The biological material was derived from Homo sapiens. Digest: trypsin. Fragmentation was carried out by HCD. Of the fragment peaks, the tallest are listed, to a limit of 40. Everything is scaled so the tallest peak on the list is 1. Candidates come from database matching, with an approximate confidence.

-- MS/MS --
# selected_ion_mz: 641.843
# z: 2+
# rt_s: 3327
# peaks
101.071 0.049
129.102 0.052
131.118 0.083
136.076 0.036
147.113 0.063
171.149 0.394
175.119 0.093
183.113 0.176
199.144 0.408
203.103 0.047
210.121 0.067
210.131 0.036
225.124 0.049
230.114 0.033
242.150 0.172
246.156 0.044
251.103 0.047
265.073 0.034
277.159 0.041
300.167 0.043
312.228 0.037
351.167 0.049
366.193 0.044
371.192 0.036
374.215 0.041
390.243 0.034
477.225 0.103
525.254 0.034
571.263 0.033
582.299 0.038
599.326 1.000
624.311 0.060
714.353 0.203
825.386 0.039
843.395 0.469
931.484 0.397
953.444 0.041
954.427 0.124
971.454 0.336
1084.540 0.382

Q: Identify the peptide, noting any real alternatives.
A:
* VVLQQ(deam)DPQQAR - 0.99

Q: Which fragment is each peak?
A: Imm-Q 101.07; a2 171.15; y1 175.12; b2 199.14; int. LQ 242.15; y2 246.16; y5++ 300.17; b3 312.23; int. LQQ(deam) 371.19; y3 374.22; y8-H2O++ 477.23; y5-NH3 582.30; y5 599.33; y6 714.35; y7-H2O 825.39; y7 843.40; y8-H2O 953.44; y8-NH3 954.43; y8 971.45; y9 1084.54

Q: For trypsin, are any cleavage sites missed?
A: No.

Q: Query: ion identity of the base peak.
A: m/z 599.326 represents y5, namely the last 5 residues (PQQAR), charge 1+.

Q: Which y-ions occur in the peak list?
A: y1, y2, y3, y5, y6, y7, y8 and y9.